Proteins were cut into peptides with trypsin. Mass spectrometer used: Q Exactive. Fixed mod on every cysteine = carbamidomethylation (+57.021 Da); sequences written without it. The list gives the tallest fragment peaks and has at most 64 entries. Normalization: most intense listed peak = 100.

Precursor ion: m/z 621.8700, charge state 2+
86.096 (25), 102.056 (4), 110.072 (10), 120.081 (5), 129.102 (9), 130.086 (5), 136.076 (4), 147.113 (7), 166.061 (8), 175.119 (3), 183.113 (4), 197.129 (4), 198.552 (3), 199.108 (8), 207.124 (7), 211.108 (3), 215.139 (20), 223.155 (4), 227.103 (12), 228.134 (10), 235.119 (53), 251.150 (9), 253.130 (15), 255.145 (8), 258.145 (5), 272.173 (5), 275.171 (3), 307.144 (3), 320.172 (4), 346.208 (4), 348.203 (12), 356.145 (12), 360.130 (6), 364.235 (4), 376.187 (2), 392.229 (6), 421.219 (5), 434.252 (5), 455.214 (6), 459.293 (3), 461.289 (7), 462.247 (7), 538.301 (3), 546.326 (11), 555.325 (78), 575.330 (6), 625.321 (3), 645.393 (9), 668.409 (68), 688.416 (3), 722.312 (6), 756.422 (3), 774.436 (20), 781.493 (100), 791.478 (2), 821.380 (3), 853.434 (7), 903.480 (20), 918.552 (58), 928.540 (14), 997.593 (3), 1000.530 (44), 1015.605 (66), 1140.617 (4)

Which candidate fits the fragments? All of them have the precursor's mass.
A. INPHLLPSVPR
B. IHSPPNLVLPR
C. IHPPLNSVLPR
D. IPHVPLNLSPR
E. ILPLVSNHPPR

INPHLLPSVPR (A).

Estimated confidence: 99%
Peak labels: y1 +R (175.12); y2 +P (272.17); y5 +PSV (555.33); y6 +L (668.41); y7 +L (781.49); y8 +H (918.55); y9 +P (1015.61); b2 +IN (228.13); b4 +PH (462.25); b5 +L (575.33); b6 +L (688.42); y2-NH3 (255.15); y5-NH3 (538.30); y9-H2O (997.59); b2-NH3 (211.11); a4 (434.25); int(VP) (197.13); int(PH-CO) (207.12); int(HL-CO) (223.16); int(PH) (235.12); int(HL) (251.15); int(PHL) (348.20); int(HLL) (364.24); int(PHLL) (461.29); immonium L/I (86.10); immonium H (110.07)
Probable co-eluting peptide: EIPEEVSLAQK [z=2] - y1 (147.11); y2 (275.17); y3 (346.21); y4 (459.29); y5 (546.33); y6 (645.39); y7 (774.44); y8 (903.48); y9 (1000.53)